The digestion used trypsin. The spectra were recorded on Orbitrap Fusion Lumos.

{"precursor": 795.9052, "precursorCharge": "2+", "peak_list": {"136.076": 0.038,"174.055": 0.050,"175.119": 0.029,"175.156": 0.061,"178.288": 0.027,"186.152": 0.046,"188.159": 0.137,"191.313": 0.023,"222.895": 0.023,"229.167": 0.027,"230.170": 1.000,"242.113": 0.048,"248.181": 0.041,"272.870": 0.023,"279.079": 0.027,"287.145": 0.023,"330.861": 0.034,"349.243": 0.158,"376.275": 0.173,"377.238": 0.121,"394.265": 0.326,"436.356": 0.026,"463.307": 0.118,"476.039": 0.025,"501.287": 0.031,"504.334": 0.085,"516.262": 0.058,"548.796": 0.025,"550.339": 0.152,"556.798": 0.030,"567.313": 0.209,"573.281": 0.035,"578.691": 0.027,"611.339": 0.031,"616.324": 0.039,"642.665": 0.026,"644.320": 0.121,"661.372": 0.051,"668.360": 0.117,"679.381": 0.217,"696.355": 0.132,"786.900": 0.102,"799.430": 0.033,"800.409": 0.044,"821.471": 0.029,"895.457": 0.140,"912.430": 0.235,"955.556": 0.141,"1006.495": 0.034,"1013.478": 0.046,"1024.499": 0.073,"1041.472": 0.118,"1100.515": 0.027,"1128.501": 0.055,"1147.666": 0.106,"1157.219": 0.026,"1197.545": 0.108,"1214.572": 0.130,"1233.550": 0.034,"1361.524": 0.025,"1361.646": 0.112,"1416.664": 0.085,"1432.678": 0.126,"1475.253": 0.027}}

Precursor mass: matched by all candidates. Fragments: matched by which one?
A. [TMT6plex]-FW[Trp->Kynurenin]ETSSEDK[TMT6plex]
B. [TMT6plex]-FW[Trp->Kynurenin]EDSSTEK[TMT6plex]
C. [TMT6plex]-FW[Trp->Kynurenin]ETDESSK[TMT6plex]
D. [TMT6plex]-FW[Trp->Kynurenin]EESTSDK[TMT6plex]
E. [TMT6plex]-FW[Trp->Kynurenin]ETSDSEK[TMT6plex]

Choose C, [TMT6plex]-FW[Trp->Kynurenin]ETDESSK[TMT6plex]. Number of matched b and y ions: 8 for A, 7 for B, 13 for C, 11 for D and 7 for E.

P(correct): 0.90
Explained peaks: tag ion at 230.170 | b5 at 912.430 | y4 at 679.381 | b2 at 567.313 | y1 at 376.275 | a1 at 349.243 | y3 at 550.339 | y6 at 895.457 | b3 at 696.355 | y8 at 1214.572 | b1 at 377.238 | y2 at 463.307 | b6 at 1041.472 | a3 at 668.360 | p-H2O²⁺ at 786.900 | y7 at 1024.499 | b7 at 1128.501 | y4-H2O at 661.372 | a6 at 1013.478 | y7-H2O at 1006.495 | a7 at 1100.515